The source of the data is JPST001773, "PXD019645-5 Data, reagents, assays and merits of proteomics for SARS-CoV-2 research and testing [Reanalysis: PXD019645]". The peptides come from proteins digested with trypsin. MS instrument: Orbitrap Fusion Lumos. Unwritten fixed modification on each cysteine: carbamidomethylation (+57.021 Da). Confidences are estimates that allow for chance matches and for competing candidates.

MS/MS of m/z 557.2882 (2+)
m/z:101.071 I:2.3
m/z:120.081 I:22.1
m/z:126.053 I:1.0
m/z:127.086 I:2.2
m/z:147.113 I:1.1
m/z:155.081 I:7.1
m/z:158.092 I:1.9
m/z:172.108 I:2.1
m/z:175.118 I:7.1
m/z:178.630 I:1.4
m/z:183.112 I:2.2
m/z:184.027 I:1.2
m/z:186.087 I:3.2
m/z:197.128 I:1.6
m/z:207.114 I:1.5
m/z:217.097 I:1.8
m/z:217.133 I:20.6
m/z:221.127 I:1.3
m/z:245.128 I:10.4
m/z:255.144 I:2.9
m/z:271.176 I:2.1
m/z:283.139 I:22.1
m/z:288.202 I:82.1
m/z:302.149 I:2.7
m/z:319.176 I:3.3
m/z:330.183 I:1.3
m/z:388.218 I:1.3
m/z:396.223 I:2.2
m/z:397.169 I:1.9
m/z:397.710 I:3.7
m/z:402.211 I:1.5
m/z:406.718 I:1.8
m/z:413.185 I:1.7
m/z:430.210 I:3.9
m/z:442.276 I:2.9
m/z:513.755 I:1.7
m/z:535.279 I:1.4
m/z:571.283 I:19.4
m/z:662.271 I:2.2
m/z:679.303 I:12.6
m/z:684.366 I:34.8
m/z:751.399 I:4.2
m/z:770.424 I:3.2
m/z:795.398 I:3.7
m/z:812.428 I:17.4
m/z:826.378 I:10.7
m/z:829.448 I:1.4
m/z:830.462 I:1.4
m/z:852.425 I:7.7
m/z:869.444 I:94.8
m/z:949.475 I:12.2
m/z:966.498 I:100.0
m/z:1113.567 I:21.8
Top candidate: LMGQMHQLR
Chance of being right: 90%
Chemical formula: C46H80N16O12S2
Theoretical neutral mass: 1112.5583 Da
Precursor error: +3.2 ppm
Intensity explained: 57%
Bonds covered: 5 of 8
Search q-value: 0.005
Observed mass: 1112.562 Da
Annotation: 101.071 [immonium Q], 158.092 [y1-NH3], 175.118 [y1], 186.087 [int(GQ)], 217.133 [a2], 245.128 [b2], 271.176 [y2-NH3], 288.202 [y2], 302.149 [b3], 406.718 [y6(2+)], 413.185 [b4-NH3], 430.210 [b4], 684.366 [y5], 795.398 [y6-NH3], 812.428 [y6], 826.378 [b7], 852.425 [y7-NH3], 869.444 [y7], 1113.567 [parent]